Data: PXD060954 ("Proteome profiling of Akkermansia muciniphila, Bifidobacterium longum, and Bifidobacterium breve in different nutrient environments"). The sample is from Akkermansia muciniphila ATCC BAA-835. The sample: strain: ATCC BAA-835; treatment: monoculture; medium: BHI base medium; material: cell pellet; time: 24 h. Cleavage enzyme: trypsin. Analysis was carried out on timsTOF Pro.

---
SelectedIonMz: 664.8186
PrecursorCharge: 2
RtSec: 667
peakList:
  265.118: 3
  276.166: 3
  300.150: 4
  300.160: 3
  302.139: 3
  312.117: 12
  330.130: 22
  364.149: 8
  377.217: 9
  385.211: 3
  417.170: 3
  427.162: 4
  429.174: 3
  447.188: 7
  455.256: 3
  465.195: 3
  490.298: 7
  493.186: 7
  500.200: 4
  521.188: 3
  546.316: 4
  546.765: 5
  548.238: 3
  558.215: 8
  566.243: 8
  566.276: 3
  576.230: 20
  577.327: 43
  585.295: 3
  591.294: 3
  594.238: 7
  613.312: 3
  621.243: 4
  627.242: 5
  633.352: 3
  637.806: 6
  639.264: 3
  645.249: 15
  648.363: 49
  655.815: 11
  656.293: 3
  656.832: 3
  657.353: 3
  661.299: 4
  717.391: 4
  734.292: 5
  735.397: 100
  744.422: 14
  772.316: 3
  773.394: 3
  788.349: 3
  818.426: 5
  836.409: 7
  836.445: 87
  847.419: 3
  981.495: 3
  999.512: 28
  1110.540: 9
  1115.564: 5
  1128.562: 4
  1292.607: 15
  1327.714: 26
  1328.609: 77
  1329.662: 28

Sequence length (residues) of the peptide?
Length: 12 residues.

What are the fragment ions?
276.166 = y(2)+ +TR, 377.217 = y(3)+ +T, 490.298 = y(4)+ +L, 577.327 = y(5)+ +S, 648.363 = y(6)+ +A, 735.397 = y(7)+ +S, 836.445 = y(8)+ +T, 999.512 = y(9)+ +Y, 1128.562 = y(10)+ +E, 330.130 = b(3)+ +EAE, 493.186 = b(4)+ +Y, 594.238 = b(5)+ +T, 717.391 = y(7)-H2O+, 818.426 = y(8)-H2O+, 981.495 = y(9)-H2O+, 1110.540 = y(10)-H2O+, 591.294 = y(11)-H2O++, 312.117 = b(3)-H2O+, 576.230 = b(5)-H2O+, 734.292 = b(7)-H2O+, 302.139 = a(3)+, 465.195 = a(4)+, 566.243 = a(5)+, 655.815 = precursor-H2O++, 265.118 = int YT, 364.149 = int AEY

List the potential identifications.
EAEYTSASLTTR
Confidence in the match: confident, 99%
Could also be: none close

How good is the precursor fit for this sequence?
The calculated m/z comes out at 664.8201, for an error of -2.2 ppm.

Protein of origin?
Glycoside hydrolase family 16 (Amuc_0875, B2UQH3), residues 120 to 131.